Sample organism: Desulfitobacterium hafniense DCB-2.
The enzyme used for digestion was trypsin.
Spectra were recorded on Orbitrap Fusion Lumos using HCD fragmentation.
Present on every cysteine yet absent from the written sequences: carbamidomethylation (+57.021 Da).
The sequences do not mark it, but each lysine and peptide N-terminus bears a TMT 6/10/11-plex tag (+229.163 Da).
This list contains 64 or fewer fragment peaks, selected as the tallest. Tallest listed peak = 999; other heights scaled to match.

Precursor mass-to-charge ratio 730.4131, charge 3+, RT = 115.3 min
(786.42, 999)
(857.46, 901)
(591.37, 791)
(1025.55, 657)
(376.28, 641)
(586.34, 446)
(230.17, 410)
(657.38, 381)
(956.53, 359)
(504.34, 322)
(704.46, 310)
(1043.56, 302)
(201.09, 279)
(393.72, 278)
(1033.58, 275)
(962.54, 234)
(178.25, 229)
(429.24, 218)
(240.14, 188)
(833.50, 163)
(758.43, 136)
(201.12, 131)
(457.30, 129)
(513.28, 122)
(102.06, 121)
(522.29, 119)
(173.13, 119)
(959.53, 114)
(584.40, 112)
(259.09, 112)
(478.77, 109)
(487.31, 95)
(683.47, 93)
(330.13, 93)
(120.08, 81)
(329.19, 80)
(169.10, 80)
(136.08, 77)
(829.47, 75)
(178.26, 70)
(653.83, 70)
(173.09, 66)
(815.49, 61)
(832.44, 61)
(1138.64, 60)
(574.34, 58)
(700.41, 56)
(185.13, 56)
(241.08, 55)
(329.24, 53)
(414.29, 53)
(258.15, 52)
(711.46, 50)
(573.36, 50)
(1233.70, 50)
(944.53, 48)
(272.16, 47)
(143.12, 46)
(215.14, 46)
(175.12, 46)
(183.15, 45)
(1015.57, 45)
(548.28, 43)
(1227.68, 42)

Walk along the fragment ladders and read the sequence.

With a charge of 3+, the precursor at m/z 730.4131 amounts to 2188.217 Da as a neutral molecule.

Take water plus a proton (19.018) as the start and read the y series from the C-terminus:
y1 376.28: +357.26 = K(+229.16)
y2 504.34: +128.06 = Q
y3 591.37: +87.03 = S
y4 704.46: +113.09 = L/I
y5 833.50: +129.04 = E
y6 962.54: +129.04 = E
y7 1033.58: +71.04 = A
y9 1233.70: +200.12 = a gap that fits L/I + S, or T + V (order open)
From: last y ion; to: whole peptide (MH+); difference: 955.52 = an unassigned stretch

Series: b; read from: N-terminus; start: a proton (1.007):
b1 329.24: +328.23 = V with the terminal +229.16
b? 457.30: +128.06 = a gap that fits Q, or A + G (order open)
b? 586.34: +129.04 = E
b? 657.38: +71.04 = A
b? 786.42: +129.04 = E
b? 857.46: +71.04 = A
b? 956.53: +99.07 = V
b? 1043.56: +87.03 = S
b? 1227.68: +184.12 = a gap that fits A + L/I (order open)

Between the cleavages of b 1043.56 and y 1033.58, by the precursor mass: 113.09 = L/I

Result: V[128.06 Da]EAEAVSLAEELSQK, incomplete where a mass is shown. Mass does not tell L from I, so L stands for either.

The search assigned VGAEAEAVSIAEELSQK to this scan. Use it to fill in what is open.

GA weighs 128.059, for the gap of 128.06.
Its calculated mass is 2188.199 Da, and the precursor gives 2188.217.

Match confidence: 0.99
Fragment ions: y1 (376.28); y2 (504.34); y3 (591.37); y4 (704.46); y5 (833.50); y6 (962.54); y7 (1033.58); y9 (1233.70); b1 (329.24); b3 (457.30); b4 (586.34); b5 (657.38); b6 (786.42); b7 (857.46); b8 (956.53); b9 (1043.56); b11 (1227.68); y2-NH3 (487.31); y3-H2O (573.36); y3-NH3 (574.34); y5-H2O (815.49); y6-H2O (944.53); y7-H2O (1015.57); b9-H2O (1025.55); b10-H2O (1138.64); a6 (758.43); a7 (829.47); int. AE-CO (173.09); int. SI-CO (173.13); int. IA (185.13); int. AE (201.09); int. SI (201.12); int. AVS-H2O (240.14); int. EE-H2O (241.08); int. AVS (258.15); int. EE (259.09); int. SIA (272.16); int. EAE (330.13); imm E (102.06); cleaved tag (230.17)